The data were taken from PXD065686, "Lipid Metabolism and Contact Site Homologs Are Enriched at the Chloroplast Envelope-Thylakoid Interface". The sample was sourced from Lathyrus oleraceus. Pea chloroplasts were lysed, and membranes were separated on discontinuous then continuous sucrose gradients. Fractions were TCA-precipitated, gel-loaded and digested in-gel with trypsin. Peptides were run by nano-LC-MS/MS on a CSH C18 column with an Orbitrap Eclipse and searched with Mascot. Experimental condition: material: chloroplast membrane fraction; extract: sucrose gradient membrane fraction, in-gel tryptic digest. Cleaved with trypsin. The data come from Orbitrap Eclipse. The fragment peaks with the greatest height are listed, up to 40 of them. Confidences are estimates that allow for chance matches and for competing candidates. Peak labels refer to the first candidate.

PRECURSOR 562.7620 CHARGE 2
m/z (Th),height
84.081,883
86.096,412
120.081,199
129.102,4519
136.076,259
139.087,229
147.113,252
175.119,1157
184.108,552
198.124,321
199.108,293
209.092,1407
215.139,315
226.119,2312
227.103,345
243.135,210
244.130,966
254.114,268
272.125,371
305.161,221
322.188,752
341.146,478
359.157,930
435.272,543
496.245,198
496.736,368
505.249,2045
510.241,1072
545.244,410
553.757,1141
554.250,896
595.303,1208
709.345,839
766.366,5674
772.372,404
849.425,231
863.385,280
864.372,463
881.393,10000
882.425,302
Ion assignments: imm. K-NH3 = 84.081; imm. L/I = 86.096; imm. F = 120.081; y1 = 175.119; b2-H2O = 226.119; b2-NH3 = 227.103; b2 = 244.130; y2-NH3 = 305.161; y2 = 322.188; b3-H2O = 341.146; b3 = 359.157; y3 = 435.272; y8-H2O++ = 496.245; y8-NH3++ = 496.736; y8++ = 505.249; precursor-H2O++ = 553.757; precursor-NH3++ = 554.250; y4 = 595.303; y5 = 709.345; y6 = 766.366; y7-H2O = 863.385; y7-NH3 = 864.372; y7 = 881.393
Likeliest peptide: DKDGNC[+57.0215]LFR
Est. probability: 99%
Modifications: carbamidomethylation on C6 | Bonds covered: 8 of 8 | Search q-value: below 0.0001 | Taxon: Pisum sativum